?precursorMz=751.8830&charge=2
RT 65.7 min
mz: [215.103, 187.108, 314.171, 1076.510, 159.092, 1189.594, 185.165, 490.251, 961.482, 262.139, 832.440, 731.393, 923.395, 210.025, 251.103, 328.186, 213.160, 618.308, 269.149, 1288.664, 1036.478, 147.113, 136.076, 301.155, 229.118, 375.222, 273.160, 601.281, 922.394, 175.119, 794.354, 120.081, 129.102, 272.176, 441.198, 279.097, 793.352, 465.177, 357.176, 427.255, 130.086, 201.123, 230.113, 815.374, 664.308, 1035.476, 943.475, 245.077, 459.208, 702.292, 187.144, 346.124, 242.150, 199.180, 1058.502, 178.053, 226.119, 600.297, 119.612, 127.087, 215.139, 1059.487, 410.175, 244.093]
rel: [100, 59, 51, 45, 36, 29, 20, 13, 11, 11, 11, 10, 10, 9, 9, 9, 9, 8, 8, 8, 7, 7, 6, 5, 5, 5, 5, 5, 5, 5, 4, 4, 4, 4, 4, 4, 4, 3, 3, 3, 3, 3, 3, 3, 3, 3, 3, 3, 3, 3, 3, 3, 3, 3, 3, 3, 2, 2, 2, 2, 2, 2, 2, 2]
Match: DVVIDETLQDIDK
Posterior probability: 0.99
Modifications: none
Elemental formula: C64H107N15O26
Calculated mass: 1501.7512 Da
Error: +0.2 ppm
Bonds covered: 11 of 12
Protein: EF-hand domain-containing protein (PLOB_00003382, A0ABN8Q7S8)
Protein positions: 212-224
Residues whose order the peaks leave open: D1-V2
Peak annotations: 147.113 [y1] | 262.139 [y2] | 375.222 [y3] | 490.251 [y4] | 618.308 [y5] | 731.393 [y6] | 832.440 [y7] | 961.482 [y8] | 1076.510 [y9] | 1189.594 [y10] | 1288.664 [y11] | 215.103 [b2] | 314.171 [b3] | 427.255 [b4] | 129.102 [y1-18] | 130.086 [y1-17] | 600.297 [y5-18] | 601.281 [y5-17] | 943.475 [y8-18] | 1058.502 [y9-18] | 1059.487 [y9-17] | 187.108 [a2] | 185.165 [internal VI-28] | 187.144 [internal TL-28] | 201.123 [internal ID-28] | 213.160 [internal VI] | 215.139 [internal TL] | 229.118 [internal ID] | 242.150 [internal LQ] | 244.093 [internal QD] | 245.077 [internal DE] | 328.186 [internal VID] | 346.124 [internal DET] | 357.176 [internal LQD] | 459.208 [internal IDET]
Probably mixed in: DYWLEEC[Carbamidomethyl]ESLR (2+, m/z 750.33): 175.119 [y1] | 279.097 [b2] | 465.177 [b3] | 664.308 [y5] | 793.352 [y6] | 922.394 [y7] | 1035.476 [y8]

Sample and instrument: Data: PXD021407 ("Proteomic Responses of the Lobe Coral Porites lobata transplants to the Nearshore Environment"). Sample species: Porites lobata. Experimental condition: material: coral fragment; extract: host S9 post-mitochondrial protein fraction, tryptic digest. Cleaved with trypsin. The peptide ions were fragmented by HCD; the mass spectrometer was Q Exactive.